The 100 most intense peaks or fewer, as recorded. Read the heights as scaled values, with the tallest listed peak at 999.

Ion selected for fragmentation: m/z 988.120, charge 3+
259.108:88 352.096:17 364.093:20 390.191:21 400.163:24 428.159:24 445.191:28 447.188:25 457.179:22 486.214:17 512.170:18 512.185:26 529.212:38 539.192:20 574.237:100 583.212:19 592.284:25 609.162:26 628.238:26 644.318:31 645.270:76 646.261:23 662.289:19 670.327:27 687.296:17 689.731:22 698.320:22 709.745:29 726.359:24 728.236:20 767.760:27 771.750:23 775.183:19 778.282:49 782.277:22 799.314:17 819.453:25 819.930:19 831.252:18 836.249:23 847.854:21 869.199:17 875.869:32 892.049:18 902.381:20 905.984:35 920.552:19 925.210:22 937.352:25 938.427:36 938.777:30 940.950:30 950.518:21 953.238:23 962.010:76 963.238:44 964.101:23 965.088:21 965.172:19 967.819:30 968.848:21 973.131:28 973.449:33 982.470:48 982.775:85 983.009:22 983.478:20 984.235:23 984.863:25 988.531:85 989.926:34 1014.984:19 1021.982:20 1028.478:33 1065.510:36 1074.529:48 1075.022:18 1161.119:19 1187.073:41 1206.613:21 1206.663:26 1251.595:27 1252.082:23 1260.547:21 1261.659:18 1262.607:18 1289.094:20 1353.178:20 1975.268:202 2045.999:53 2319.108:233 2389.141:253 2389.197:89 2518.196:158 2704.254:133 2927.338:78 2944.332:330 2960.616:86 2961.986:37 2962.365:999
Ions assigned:
m/z 726.359: y12^2+
m/z 2045.999: y17
m/z 2389.141: y21
m/z 2518.196: y22
m/z 2704.254: y23
m/z 259.108: b2
m/z 445.191: b3
m/z 574.237: b4
m/z 645.270: b5
m/z 592.284: y10-H2O^2+
m/z 940.950: y16-H2O^2+
m/z 1014.984: y17-NH3^2+
m/z 1065.510: y18-NH3^2+
m/z 428.159: b3-NH3
m/z 628.238: b5-NH3
m/z 799.314: b7-NH3
m/z 1021.982: b18-H2O^2+
m/z 982.470: p-NH3^3+
m/z 2962.365: p
Call: [Carbamidomethyl]-SNWEAGNTFTC[Carbamidomethyl]SVLHEGLHNHHTEK
Reliability: 0.30

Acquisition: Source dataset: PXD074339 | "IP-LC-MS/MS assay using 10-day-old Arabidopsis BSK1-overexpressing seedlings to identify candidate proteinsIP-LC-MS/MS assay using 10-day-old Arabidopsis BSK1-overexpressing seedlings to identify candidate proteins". The material is from Arabidopsis thaliana. The study seeks proteins that interact with the kinase BSK1 in Arabidopsis. Sample conditions: material: seedlings; time: 10 days; extract: anti-GFP immunoprecipitation. The protein sample was treated with trypsin for digestion. The instrument in this experiment was timsTOF Pro; ions were fragmented by CID.